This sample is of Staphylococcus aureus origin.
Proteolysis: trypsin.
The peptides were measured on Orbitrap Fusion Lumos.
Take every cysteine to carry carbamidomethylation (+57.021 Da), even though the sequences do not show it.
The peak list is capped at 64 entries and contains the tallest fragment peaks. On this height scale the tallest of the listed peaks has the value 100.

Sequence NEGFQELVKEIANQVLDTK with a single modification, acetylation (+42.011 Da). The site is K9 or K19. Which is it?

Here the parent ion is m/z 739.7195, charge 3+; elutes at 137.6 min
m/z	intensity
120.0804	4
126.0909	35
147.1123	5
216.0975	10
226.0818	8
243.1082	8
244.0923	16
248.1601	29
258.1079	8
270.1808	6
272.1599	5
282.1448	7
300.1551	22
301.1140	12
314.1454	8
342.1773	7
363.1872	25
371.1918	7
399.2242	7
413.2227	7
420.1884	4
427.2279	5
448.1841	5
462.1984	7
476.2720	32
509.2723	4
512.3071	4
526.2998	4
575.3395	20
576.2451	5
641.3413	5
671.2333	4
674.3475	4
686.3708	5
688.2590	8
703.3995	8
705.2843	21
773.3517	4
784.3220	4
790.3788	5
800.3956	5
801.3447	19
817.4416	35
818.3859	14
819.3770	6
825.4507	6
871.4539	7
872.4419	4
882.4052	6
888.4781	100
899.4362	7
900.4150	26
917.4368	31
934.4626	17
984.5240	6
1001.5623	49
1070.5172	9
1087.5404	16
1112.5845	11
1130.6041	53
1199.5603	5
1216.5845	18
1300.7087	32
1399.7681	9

NEGFQELVK[Acetyl]EIANQVLDTK, modified at K9. y8 at 888.4781, y9 at 1001.5623 and y10 at 1130.6041 will fit K9 but will not fit K19.

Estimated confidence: probable, 90%
Peak identities:
120.0804  imm(F)
126.0909  imm(K(ac)-NH3)
147.1123  y1
216.0975  a2
226.0818  b2-H2O
243.1082  internal NQ
244.0923  b2
248.1601  y2
258.1079  internal QE
270.1808  internal VK[Acetyl]
272.1599  internal K[Acetyl]E-CO
282.1448  internal K[Acetyl]E-H2O
300.1551  internal K[Acetyl]E
301.1140  b3
314.1454  internal ANQ
342.1773  internal NQV
363.1872  y3
371.1918  internal QEL
399.2242  internal VK[Acetyl]E
420.1884  a4
427.2279  internal IANQ
448.1841  b4
462.1984  internal EGFQ
476.2720  y4
512.3071  internal ELVK[Acetyl]
575.3395  y5
576.2451  b5
686.3708  y6-NH3
688.2590  b6-NH3
703.3995  y6
705.2843  b6
801.3447  b7-NH3
817.4416  y7
888.4781  y8
900.4150  b8-NH3
917.4368  b8
1001.5623  y9
1070.5172  b9-NH3
1087.5404  b9
1112.5845  y10-H2O
1130.6041  y10
1199.5603  b10-NH3
1216.5845  b10
1300.7087  y11
1399.7681  y12